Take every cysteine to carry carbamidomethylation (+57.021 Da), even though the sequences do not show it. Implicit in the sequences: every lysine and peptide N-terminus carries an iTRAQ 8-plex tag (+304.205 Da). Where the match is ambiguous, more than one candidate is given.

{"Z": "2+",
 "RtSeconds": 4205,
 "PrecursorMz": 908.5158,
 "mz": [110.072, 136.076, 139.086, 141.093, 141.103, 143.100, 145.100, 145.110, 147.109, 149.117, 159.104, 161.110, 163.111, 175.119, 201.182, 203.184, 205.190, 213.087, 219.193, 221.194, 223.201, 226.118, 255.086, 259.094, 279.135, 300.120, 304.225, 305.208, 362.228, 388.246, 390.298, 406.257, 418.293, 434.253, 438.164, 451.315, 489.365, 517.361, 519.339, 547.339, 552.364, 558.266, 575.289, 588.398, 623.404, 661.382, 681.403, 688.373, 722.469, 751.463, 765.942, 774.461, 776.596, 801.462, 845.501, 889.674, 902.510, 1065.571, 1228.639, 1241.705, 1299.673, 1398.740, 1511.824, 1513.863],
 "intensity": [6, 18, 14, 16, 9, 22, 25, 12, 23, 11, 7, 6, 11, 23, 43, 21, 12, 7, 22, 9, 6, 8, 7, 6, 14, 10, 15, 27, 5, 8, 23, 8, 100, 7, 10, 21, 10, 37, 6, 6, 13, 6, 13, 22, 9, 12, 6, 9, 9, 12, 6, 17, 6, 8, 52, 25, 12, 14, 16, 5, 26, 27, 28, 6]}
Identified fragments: y1 +R 175.119, y6 575.289, y7 +I 688.373, y8 +L 801.462, y9 +T 902.510, y10 +Y 1065.571, y11 +Y 1228.639, y12 +A 1299.673, y13 +V 1398.740, b1 +L 418.293, b2 +V 517.361, b3 +A 588.398, b4 +Y 751.463, b12 1513.863, y6-NH3 558.266, a1 390.298, a2 489.365, immonium Y 136.076
Peptide candidates:
#1 LVAYYTLIGASGQR - 0.99
Mods: only the fixed ones; Molecular formula: C76[13C]7H134N21[15N]O23; Precursor mass error: -1.5 ppm; Explained intensity: 38%; Backbone bonds with an ion: 10 of 13; Source protein: Complement C3 (C3, P01024); Position in protein: 531-544; Organism: Homo sapiens; Precursor neutral mass: 1815.017 Da; Order taken from the database: G9-G12

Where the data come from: Source organism: Homo sapiens. Conditions of this sample: material: uterosacral ligament connective tissue. Proteins were subjected to digestion with trypsin. Spectrometer: Q Exactive.